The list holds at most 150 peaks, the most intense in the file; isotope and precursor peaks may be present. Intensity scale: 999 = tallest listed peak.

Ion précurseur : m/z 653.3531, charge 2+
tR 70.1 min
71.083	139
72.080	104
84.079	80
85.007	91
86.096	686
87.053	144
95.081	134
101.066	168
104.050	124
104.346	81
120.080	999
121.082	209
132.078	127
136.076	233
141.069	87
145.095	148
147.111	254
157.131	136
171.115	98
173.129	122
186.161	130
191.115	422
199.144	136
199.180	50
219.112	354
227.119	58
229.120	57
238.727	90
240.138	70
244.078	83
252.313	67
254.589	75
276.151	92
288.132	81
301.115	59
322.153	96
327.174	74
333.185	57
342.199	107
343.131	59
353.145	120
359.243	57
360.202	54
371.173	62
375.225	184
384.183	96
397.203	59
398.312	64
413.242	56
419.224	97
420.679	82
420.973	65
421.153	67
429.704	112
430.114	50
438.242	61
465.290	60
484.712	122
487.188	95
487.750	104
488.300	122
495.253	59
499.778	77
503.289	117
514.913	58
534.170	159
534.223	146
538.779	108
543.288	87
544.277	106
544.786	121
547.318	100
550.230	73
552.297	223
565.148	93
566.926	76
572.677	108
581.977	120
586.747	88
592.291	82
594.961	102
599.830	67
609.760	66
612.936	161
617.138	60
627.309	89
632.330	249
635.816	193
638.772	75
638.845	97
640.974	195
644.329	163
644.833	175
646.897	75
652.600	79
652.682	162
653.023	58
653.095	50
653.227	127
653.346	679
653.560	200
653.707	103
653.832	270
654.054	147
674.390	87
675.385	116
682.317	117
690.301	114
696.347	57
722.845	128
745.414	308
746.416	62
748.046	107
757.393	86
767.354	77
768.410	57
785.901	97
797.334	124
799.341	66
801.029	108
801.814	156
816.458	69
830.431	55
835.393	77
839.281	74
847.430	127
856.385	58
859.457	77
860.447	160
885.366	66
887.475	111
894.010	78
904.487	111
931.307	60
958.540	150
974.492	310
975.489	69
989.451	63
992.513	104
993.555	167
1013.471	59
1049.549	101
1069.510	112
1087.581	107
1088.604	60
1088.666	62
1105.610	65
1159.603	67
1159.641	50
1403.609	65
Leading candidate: FALDNAWIVEK (0.90)
PTMs: none
Molecular formula: C62H92N14O17
Calculated mass: 1304.6765 Da
Precursor mass error: +11.6 ppm
Matched intensity: 32%
Bond coverage: 9 of 10
Source protein: alpha-D-xyloside xylohydrolase (L484_014667, W9SB70)
Residues: 846-856
Labelled peaks: y1+ at 147.111, y2+ at 276.151, y3+ at 375.225, y4+ at 488.300, y5+ at 674.390, y6+ at 745.414, y7+ at 859.457, y8+ at 974.492, y8++ at 487.750, y9+ at 1087.581, b2+ at 219.112, a2+ at 191.115, precursor-H2O++ at 644.329, precursor-NH3++ at 644.833, precursor++ at 653.346, int. DNA at 301.115, int. IVE at 342.199, int. DNAW at 487.188, immonium V at 72.080, immonium L/I at 86.096, immonium F at 120.080, immonium F isotope at 121.082, y6+ isotope at 746.416, y8+ isotope at 975.489

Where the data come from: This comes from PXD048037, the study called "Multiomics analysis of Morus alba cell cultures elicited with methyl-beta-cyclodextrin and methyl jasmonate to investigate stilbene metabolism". Sample from Morus alba. Conditions of this sample: material: suspension culture cells; extract: total protein, phenol extraction, tryptic digest. The protease here was trypsin. Instrument: 6550 iFunnel Q-TOF LC/MS, CID.